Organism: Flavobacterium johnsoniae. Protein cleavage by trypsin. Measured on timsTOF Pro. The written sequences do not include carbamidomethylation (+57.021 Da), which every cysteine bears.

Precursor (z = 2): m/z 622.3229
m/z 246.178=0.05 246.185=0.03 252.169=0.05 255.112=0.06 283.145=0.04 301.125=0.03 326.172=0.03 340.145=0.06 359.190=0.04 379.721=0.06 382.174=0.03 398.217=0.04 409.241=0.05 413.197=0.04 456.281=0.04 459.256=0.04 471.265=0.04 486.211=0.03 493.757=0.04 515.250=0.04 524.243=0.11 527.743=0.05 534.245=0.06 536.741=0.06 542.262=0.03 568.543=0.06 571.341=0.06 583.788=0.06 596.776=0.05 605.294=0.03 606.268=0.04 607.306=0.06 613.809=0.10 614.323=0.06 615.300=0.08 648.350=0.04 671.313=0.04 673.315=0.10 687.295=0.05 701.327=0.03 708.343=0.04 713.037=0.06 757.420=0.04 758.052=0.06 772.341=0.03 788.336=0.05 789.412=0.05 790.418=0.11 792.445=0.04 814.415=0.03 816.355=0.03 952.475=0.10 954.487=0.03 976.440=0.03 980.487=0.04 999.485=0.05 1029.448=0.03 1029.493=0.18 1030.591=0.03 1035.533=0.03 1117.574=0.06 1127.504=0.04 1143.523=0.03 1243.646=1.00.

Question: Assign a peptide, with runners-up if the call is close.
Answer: KYYSMPIDVK - 0.99

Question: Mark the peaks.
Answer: 246.18 -> y2; 456.28 -> y4-H2O; 524.24 -> b4-H2O; 542.26 -> b4; 571.34 -> y5; 613.81 -> precursor-NH3²⁺; 673.32 -> b5; 789.41 -> y7; 952.48 -> y8

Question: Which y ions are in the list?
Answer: y2, y5, y7 and y8.

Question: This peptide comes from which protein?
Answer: Metallophosphoesterase (BKM63_00680, A0A1J7CVX2), residues 432 to 441; the same sequence is also encoded elsewhere (other genes: 1).